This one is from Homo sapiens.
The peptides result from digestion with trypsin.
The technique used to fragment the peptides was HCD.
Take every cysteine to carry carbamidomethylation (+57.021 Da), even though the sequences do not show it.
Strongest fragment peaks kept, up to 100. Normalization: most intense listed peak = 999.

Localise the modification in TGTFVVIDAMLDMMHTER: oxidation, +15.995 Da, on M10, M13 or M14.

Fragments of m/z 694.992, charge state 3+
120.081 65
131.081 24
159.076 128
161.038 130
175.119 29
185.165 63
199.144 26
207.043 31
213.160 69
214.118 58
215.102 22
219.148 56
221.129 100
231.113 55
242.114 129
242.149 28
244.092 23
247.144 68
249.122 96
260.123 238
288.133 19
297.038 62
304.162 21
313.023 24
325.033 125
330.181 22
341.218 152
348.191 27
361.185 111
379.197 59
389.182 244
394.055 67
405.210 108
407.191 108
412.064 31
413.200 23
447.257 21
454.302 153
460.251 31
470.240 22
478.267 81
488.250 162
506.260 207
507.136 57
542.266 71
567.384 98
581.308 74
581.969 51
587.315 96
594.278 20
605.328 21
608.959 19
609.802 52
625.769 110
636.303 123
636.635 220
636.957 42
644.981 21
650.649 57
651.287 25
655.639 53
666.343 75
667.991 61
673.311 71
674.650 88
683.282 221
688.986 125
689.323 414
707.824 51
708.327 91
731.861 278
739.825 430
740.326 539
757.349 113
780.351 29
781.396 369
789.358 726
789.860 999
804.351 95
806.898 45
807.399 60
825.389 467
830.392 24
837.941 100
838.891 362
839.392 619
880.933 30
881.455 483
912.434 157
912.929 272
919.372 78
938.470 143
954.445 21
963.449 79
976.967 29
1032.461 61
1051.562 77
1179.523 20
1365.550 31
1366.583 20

The modification is located at M10, i.e. TGTFVVIDAM(ox)LDMMHTER. It is M10, and not M13, that fits y6 at 804.351, y7 at 919.372 and y8 at 1032.461. The evidence from y5 at 673.311, y6 at 804.351 and y7 at 919.372 fits M10 and not M14.

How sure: confident
Identified fragments: 120.081: imm F, 131.081: a2, 159.076: b2, 175.119: y1, 242.114: b3-H2O, 260.123: b3, 304.162: y2, 330.181: int. TFV-H2O, 348.191: int. TFV, 379.197: a4, 389.182: b4-H2O, 405.210: y3, 407.191: b4, 447.257: int. TFVV, 478.267: a5, 488.250: b5-H2O, 506.260: b5, 542.266: y4, 587.315: b6-H2O, 605.328: b6, 625.769: y10++, 651.287: y11-CH4SO++, 673.311: y5, 683.282: y11++, 688.986: p-H2O+++, 689.323: p-NH3+++, 707.824: y12-CH4SO++, 739.825: y12++, 740.326: y12++ isotope, 780.351: y13-H2O++, 789.358: y13++, 789.860: y13++ isotope, 804.351: y6, 806.898: y14-CH4SO++, 807.399: y14-CH4SO++ isotope, 838.891: y14++, 839.392: y14++ isotope, 912.434: y15++, 912.929: y15++ isotope, 919.372: y7, 954.445: y16-NH3++, 1032.461: y8, 1365.550: y11